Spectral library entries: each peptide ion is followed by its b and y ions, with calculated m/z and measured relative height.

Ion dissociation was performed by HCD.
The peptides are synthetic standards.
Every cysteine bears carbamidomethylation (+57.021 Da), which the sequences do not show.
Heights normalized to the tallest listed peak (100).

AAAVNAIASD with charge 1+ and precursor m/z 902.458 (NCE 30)
143.081 9 b2
214.119 50 b3
221.077 5 y2
292.114 4 y3
313.187 25 b4
405.198 4 y4
427.230 42 b5
498.267 100 b6
590.278 4 y6
611.351 28 b7
682.388 9 b8

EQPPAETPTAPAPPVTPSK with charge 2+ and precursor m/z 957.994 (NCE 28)
258.108 3 b2
331.198 5 y3
432.245 2 y4
652.294 1 b6
725.419 5 y7
753.341 2 b7
829.443 100 y17++
893.509 6 y9
1022.479 1 b10
1162.647 9 y12
1263.694 5 y13
1392.737 1 y14
1560.827 1 y16

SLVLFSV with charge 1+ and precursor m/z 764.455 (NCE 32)
201.123 46 b2
205.118 12 y2
300.192 100 b3
352.187 7 y3
413.276 21 b4
465.271 3 y4
560.344 2 b5

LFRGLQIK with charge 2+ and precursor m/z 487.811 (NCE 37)
147.113 43 y1
260.197 14 y2
261.160 4 b2
294.187 2 b5++
358.216 5 b6++
417.261 8 b3
431.269 2 y7++
474.282 6 b4
558.361 3 y5
587.366 33 b5
714.462 4 y6
715.425 100 b6
828.509 8 b7
861.531 5 y7

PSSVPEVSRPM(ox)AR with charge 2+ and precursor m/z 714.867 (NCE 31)
175.119 33 y1
272.124 67 b3
371.193 67 b4
529.774 100 y9++
1058.541 33 y9

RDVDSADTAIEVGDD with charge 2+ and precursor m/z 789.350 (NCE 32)
134.045 17 y1
249.072 34 y2
306.093 33 y3
371.204 5 b3
405.162 34 y4
430.691 15 b8++
466.209 19 b9++
486.231 22 b4
522.751 7 b10++
534.204 11 y5
573.263 5 b5
587.273 5 b11++
644.300 11 b6
722.831 3 b14++
759.327 34 b7
860.374 17 b8
931.412 100 b9
1044.496 55 b10
1173.538 92 b11
1272.607 12 b12
1329.628 4 b13

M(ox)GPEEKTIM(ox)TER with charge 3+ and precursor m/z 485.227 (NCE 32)
175.119 38 y1
205.064 41 b2
276.626 3 y4++
302.117 4 b3
304.162 13 y2
333.168 13 y5++
344.652 1 b6++
383.692 5 y6++
405.209 65 y3
431.159 4 b4
447.739 28 y7++
512.261 33 y8++
552.245 98 y4
560.202 4 b5
576.782 37 y9++
625.308 100 y10++
653.819 76 y11++
665.329 40 y5
688.297 5 b6
766.376 55 y6
789.345 7 b7
894.471 14 y7
902.429 2 b8
1023.514 14 y8
1152.557 4 y9

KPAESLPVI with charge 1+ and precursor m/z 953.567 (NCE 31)
226.155 6 b2
297.192 6 b3
328.223 12 y3
426.235 9 b4
513.267 13 b5
626.351 100 b6
723.404 4 b7
822.472 16 b8
825.472 3 y8

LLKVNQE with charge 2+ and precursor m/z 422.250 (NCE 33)
148.060 37 y1
227.175 25 b2
276.119 17 y2
284.694 2 b5++
355.270 6 b3
390.162 23 y3
454.339 20 b4
489.230 7 y4
568.382 13 b5
617.325 100 y5
730.409 52 y6

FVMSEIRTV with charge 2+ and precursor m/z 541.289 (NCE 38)
247.144 26 b2
375.235 6 y3
488.319 40 y4
617.362 8 y5
704.394 54 y6
835.434 100 y7
934.503 10 y8

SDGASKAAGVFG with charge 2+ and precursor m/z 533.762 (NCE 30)
203.066 18 b2
223.108 100 y2
260.088 15 b3
322.176 1 y3
331.125 5 b4
373.177 2 b9++
379.198 1 y4
418.157 2 b5
422.712 3 b10++
450.235 1 y5
546.252 4 b6
617.289 4 b7
649.367 4 y7
688.326 7 b8
736.399 11 y8
745.348 21 b9
807.436 2 y9
844.416 73 b10
864.457 14 y10

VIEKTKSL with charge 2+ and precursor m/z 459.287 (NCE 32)
132.102 11 y1
213.160 31 b2
219.134 17 y2
288.689 2 y5++
342.202 4 b3
347.229 18 y3
353.211 7 y6++
393.740 3 b7++
409.753 42 y7++
448.277 20 y4
470.297 2 b4
571.345 6 b5
576.372 30 y5
699.440 4 b6
705.414 100 y6
786.472 3 b7
818.498 29 y7

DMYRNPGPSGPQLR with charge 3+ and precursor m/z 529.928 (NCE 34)
175.119 53 y1
247.075 10 b2
257.161 13 y4++
285.672 3 y5++
288.203 11 y2
340.645 6 b5++
377.714 44 y7++
389.171 2 b6++
406.225 5 y8++
416.262 7 y3
417.682 14 b7++
454.751 18 y9++
511.773 3 y10++
513.314 30 y4
566.239 14 b4
570.336 48 y5
589.823 24 y11++
657.368 66 y6
671.355 98 y12++
680.282 71 b5
736.875 4 y13++
754.421 100 y7
811.442 16 y8
834.356 41 b7
908.495 4 y9

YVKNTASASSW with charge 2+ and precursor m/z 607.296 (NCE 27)
205.097 100 y1
263.139 20 b2
292.129 87 y2
379.161 21 y3
418.219 8 b8++
450.198 10 y4
461.735 12 b9++
505.277 10 b4
677.362 16 b6
764.394 11 b7
835.431 24 b8
922.463 28 b9
951.453 41 y9
1009.495 47 b10